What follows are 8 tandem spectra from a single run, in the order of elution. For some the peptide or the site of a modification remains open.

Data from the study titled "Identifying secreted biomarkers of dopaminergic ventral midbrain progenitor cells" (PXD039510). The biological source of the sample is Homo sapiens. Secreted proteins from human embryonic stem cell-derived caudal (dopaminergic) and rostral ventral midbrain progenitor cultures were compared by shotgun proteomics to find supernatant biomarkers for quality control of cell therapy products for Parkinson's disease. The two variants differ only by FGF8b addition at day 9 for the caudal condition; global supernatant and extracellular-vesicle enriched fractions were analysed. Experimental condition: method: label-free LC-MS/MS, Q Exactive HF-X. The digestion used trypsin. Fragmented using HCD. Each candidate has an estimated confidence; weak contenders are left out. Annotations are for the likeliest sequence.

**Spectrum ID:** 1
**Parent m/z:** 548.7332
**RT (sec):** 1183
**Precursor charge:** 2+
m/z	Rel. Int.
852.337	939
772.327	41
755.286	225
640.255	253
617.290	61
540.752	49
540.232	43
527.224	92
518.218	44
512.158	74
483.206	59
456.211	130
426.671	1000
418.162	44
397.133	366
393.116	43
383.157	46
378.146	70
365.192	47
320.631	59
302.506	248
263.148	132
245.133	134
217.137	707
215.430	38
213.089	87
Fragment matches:
213.089  int PD
217.137  a2+
245.133  b2+
320.631  y4++
378.146  y5++
397.133  y2+
418.162  y6-NH3++
426.671  y6++
456.211  int PDKD
512.158  y3+
640.255  y4+
755.286  y5+
852.337  y6+
Possible identities:
1) MLPDKDC[Cysteinyl]R | 0.90
Mods: cysteinylation on C7
Precursor mass error: +0.7 ppm
Matched intensity: 81%
Bond coverage: 5 of 7
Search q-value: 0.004
Taxon: Homo sapiens
Neutral mass: 1095.452 Da

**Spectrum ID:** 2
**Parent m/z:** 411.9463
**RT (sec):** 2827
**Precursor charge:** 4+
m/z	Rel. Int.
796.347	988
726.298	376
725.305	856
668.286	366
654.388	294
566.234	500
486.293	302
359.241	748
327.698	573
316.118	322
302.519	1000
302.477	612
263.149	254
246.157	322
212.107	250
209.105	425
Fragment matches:
209.105  b2+
246.157  y2+
359.241  y3+
566.234  b5+
668.286  y5+
725.305  y6+
796.347  y7+
Possible identities:
1) AHNQDLGLAGSC[Cysteinyl]LAR | 0.85
Mods: cysteinylation on C12
Precursor mass error: +3.2 ppm
Matched intensity: 51%
Bond coverage: 7 of 14
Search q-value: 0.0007
Taxon: Homo sapiens
Neutral mass: 1643.756 Da

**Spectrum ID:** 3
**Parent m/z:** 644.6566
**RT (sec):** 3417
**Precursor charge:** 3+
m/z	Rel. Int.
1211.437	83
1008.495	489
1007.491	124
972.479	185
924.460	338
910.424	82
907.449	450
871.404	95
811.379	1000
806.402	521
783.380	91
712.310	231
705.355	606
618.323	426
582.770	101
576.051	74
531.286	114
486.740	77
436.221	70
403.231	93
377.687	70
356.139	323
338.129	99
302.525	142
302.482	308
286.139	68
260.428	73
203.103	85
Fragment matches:
203.103  int TT
338.129  b3-H2O+
356.139  b3+
403.231  y3+
531.286  y4+
618.323  y5+
705.355  y6+
712.310  b7+
783.380  a8+
806.402  y7+
811.379  b8+
907.449  y8+
924.460  b9+
1007.491  b10-H2O+
1008.495  y9+
Possible identities:
1) SMHPTTGVITTTSSQLDR | 0.99
Mods: none
Precursor mass error: +3.2 ppm
Matched intensity: 78%
Bond coverage: 10 of 17
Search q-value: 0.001
Taxon: Homo sapiens
Neutral mass: 1930.948 Da
Peptide ends: one end was not made by the enzyme

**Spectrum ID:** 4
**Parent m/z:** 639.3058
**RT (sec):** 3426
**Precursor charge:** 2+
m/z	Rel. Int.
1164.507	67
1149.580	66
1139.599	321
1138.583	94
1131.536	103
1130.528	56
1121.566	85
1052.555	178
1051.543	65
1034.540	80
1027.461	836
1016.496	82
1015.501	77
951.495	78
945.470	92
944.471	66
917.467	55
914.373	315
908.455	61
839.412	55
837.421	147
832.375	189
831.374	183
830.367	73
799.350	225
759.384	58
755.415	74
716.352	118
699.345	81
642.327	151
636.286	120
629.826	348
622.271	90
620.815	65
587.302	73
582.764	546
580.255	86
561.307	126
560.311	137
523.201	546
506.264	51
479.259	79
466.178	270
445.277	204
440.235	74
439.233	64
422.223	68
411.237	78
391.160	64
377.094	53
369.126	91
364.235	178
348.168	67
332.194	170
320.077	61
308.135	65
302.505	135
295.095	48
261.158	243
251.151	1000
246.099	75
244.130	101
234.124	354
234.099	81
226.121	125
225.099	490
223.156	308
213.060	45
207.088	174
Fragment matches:
223.156  a2+
251.151  b2+
364.235  b3+
369.126  y2+
377.094  int GPC[Cysteinyl]
466.178  y3+
479.259  b4+
523.201  y4+
582.764  y9++
636.286  y5+
642.327  b5+
755.415  b6+
799.350  y6+
914.373  y7+
1027.461  y8+
1164.507  y9+
Possible identities:
1) LHLDYIGPC[Cysteinyl]K | 0.90
Mods: cysteinylation on C9
Precursor mass error: +2.1 ppm
Matched intensity: 44%
Bond coverage: 8 of 9
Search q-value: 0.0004
Taxon: Homo sapiens
Neutral mass: 1276.597 Da

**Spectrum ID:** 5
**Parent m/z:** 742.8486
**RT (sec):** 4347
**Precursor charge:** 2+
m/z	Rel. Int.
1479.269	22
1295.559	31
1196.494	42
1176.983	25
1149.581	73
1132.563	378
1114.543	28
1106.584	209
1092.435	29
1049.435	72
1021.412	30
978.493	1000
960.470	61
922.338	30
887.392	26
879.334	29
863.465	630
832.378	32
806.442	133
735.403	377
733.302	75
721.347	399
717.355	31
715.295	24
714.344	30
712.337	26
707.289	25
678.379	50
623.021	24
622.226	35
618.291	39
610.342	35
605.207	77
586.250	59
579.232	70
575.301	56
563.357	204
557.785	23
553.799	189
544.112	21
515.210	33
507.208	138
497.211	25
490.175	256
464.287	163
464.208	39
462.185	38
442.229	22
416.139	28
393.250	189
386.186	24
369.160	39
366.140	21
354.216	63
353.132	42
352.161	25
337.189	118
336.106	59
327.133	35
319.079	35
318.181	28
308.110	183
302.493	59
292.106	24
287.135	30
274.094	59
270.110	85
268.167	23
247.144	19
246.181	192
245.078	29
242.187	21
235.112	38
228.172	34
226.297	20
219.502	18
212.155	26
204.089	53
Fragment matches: -
Possible identities: no reliable match
Neutral mass: 1483.683 Da

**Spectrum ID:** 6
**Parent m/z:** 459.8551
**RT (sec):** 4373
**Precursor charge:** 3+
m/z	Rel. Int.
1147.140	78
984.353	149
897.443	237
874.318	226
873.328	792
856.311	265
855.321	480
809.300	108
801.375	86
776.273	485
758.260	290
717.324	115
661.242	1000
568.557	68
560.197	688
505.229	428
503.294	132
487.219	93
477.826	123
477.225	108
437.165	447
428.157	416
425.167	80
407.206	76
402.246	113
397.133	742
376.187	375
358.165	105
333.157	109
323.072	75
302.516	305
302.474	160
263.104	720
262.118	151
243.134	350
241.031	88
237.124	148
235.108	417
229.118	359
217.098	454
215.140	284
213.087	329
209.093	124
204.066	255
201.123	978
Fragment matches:
201.123  int DL-CO
213.087  int PD
215.140  int LE-CO
229.118  int DL
235.108  a2+
243.134  int LE
263.104  b2+
358.165  int DLE
376.187  b3+
397.133  y2+
428.157  y6-H2O++
437.165  y6++
487.219  b4-H2O+
505.229  b4+
560.197  y3+
661.242  y4+
758.260  y5-H2O+
776.273  y5+
855.321  y6-H2O+
873.328  y6+
984.353  y7-H2O+
Possible identities:
1) FDLEPDTYC[Cysteinyl]R | 0.90
Mods: cysteinylation on C9
Precursor mass error: +4.2 ppm
Matched intensity: 73%
Bond coverage: 7 of 9
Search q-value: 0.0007
Taxon: Homo sapiens
Neutral mass: 1376.543 Da

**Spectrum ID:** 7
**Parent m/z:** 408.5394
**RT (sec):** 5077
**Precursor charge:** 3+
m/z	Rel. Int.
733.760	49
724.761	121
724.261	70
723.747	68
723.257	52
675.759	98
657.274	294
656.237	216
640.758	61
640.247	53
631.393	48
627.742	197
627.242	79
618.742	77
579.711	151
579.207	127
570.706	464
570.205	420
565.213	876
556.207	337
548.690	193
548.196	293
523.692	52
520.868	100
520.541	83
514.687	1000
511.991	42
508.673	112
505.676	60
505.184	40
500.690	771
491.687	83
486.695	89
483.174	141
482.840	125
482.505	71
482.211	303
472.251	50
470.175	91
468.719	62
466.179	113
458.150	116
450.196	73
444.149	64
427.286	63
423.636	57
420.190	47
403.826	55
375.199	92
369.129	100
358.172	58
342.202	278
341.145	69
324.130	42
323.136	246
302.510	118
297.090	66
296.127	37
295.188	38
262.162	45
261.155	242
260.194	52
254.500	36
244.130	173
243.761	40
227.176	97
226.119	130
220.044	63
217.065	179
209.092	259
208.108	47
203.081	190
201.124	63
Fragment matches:
227.176  b2+
342.202  b3+
369.129  y2+
470.175  y3+
656.237  y5+
Possible identities:
1) ILDILGETC[Cysteinyl]K | 0.40
Neutral mass: 1222.596 Da

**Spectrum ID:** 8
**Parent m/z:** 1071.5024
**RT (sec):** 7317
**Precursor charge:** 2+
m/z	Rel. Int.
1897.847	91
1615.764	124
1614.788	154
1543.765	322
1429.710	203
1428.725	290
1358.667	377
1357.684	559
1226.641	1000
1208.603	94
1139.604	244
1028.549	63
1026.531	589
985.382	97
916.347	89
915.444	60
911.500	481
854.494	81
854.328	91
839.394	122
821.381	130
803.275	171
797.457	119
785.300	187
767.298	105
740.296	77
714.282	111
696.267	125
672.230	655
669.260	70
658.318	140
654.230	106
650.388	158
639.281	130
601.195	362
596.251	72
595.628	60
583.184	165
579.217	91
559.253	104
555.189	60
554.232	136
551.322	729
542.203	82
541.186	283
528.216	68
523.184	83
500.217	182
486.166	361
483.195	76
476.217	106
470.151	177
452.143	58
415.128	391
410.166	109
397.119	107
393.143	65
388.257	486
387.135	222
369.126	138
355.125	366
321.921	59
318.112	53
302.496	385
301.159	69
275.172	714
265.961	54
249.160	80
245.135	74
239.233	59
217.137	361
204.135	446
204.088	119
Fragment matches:
204.135  y2+
217.137  a2+
245.135  b2+
275.172  y3+
318.112  int DAM
355.125  int N[Ammonia-loss]GEA
388.257  y4+
415.128  int MN[Ammonia-loss]GE
500.217  a5+
528.216  b5+
551.322  y5+
650.388  y6+
696.267  b7-H2O+
714.282  b7+
767.298  b8-H2O+
797.457  y7+
854.494  y8+
911.500  y9+
916.347  b9+
985.382  b10-H2O+
1026.531  y10+
1139.604  y11+
1226.641  y12+
1357.684  y13+
1428.725  y14+
1543.765  y15+
1614.788  y16+
1897.847  y19+
Possible identities:
1) IMN[Ammonia-loss]GEADAMSLDGGFVYIAGK | 0.70
Neutral mass: 2140.990 Da